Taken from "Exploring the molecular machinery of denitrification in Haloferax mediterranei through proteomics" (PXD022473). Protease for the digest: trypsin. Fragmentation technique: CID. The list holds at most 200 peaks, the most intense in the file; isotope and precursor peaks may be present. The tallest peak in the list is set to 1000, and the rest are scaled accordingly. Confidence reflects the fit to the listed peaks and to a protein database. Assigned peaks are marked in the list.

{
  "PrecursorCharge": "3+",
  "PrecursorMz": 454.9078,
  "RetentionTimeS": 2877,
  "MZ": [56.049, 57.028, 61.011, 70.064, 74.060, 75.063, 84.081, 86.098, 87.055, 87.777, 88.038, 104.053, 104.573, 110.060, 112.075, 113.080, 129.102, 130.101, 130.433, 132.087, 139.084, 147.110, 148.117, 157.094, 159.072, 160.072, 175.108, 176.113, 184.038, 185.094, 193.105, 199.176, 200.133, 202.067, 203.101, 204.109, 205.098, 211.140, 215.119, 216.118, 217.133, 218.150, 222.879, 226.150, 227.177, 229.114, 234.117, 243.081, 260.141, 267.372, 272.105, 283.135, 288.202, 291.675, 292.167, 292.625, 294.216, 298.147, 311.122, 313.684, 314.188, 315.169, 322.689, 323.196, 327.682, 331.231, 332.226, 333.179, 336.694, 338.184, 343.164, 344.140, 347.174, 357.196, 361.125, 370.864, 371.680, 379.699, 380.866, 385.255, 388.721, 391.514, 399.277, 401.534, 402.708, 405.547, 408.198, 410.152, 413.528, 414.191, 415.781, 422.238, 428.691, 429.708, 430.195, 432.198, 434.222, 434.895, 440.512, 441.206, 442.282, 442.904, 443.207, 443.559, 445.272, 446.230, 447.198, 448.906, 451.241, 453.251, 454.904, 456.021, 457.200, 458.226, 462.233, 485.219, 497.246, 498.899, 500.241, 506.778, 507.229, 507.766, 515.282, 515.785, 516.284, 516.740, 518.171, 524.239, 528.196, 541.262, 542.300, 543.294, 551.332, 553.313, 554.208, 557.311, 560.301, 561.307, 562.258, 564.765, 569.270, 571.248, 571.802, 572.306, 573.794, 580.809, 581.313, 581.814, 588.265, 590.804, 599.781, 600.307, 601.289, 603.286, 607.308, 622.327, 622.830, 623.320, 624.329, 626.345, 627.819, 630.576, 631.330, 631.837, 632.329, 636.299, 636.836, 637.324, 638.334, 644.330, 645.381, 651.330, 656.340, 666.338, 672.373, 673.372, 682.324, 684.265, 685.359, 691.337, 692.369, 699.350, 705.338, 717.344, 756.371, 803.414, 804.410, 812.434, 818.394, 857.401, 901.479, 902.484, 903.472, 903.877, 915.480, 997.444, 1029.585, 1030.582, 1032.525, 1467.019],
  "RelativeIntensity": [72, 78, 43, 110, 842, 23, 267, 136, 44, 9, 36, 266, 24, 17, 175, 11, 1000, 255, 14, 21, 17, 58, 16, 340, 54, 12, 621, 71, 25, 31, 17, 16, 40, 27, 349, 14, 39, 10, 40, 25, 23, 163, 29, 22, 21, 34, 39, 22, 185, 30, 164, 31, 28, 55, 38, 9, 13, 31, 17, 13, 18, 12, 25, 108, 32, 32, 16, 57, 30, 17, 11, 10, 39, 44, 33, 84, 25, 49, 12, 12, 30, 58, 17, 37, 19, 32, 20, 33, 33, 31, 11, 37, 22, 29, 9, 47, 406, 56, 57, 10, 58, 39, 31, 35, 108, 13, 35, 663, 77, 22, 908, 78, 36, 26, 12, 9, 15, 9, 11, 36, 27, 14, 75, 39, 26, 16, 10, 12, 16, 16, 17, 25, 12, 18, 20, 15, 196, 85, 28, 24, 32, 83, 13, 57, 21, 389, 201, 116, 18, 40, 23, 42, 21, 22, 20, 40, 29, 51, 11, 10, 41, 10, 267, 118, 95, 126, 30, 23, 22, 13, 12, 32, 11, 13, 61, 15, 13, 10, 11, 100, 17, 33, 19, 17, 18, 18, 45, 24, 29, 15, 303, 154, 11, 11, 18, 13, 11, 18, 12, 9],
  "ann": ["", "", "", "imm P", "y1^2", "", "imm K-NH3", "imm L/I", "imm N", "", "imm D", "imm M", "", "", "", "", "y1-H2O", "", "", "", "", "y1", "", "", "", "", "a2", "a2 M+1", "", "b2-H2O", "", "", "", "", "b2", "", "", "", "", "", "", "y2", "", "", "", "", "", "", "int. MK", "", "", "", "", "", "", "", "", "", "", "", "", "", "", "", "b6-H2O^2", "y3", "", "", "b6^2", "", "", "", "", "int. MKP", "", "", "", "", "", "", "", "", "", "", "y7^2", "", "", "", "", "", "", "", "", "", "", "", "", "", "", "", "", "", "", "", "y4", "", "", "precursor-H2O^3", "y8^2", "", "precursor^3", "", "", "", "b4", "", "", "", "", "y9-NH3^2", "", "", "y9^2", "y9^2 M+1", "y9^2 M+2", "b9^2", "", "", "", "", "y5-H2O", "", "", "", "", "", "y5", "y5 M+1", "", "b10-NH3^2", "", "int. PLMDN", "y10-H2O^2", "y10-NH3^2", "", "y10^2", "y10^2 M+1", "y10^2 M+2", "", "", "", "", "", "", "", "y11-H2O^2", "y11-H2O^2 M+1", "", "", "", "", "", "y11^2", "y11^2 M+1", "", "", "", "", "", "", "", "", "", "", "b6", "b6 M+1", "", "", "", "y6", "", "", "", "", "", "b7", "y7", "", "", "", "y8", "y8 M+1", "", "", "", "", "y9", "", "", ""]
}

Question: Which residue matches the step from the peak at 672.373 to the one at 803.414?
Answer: Observed 131.041, residue mass 131.040, matched to methionine (M).

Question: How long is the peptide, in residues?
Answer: It has 12 residues.

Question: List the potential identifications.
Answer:
* TTMKPLMDNIAK (confidence 0.99)

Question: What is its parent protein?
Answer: Phosphonate ABC transporter, periplasmic phosphonate-binding protein (phnD1, I3R6I7), residues 133 to 144 (other genes whose proteins hold it: 1).

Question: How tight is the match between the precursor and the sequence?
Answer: The calculated m/z comes out at 454.9088, for an error of -2.3 ppm.

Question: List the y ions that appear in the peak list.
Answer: y1, y2, y3, y4, y5, y6, y7, y8, y9, y10 and y11.

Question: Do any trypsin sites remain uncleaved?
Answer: No, none.